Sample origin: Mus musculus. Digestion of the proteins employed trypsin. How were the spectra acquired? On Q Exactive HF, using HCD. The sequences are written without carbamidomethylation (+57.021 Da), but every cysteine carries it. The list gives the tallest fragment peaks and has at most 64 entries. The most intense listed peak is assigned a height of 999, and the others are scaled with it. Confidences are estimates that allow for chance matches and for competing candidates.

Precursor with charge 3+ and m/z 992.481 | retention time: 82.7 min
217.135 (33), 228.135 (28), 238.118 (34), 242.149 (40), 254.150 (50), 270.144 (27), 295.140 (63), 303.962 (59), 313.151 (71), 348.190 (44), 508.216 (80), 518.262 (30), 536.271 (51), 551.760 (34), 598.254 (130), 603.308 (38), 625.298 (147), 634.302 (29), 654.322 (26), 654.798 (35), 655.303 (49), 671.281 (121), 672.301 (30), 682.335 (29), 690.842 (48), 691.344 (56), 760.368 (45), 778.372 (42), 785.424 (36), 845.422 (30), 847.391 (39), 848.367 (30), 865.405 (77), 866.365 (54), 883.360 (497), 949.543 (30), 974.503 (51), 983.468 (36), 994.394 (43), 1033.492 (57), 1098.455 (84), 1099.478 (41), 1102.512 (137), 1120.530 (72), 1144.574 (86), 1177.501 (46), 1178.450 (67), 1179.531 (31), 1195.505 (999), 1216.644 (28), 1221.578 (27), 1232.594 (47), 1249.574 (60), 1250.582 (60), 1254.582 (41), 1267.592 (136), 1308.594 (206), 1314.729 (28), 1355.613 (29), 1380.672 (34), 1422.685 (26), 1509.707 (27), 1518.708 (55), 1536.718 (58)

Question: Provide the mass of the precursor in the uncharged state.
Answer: The calculation (m/z − 1.00728) × 3 returns 2974.421 Da.

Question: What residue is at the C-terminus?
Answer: K, that is, lysine.

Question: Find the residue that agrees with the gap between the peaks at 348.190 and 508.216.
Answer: A gap of 160.026 fits cysteine (C) with carbamidomethylation, residue mass 160.031.

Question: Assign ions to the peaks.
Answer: 1195.505 (y10); 883.360 (y7); 1308.594 (y11); 1102.512 (b11-H2O); 1267.592 (b12); 598.254 (y10++); 671.281 (y5); 1098.455 (y9); 508.216 (y4); 865.405 (b8); 1120.530 (b11); 313.151 (QSP internal); 295.140 (QSP-H2O internal); 1250.582 (b12-H2O isotope); 1249.574 (b12-H2O); 1536.718 (b15-H2O); 1033.492 (b10); 536.271 (b5); 254.150 (b3-H2O); 655.303 (y11++ isotope); 1177.501 (y10-H2O); 760.368 (b7-H2O); 348.190 (y3); 994.394 (y8-NH3); 778.372 (b7); 847.391 (b8-H2O); 654.798 (y11++); 1380.672 (b13); 518.262 (b5-H2O)

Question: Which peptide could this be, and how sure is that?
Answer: VTATYNQSPASFLSSILPSQPDYCNSK
P(correct): 90%
Alternatives: none found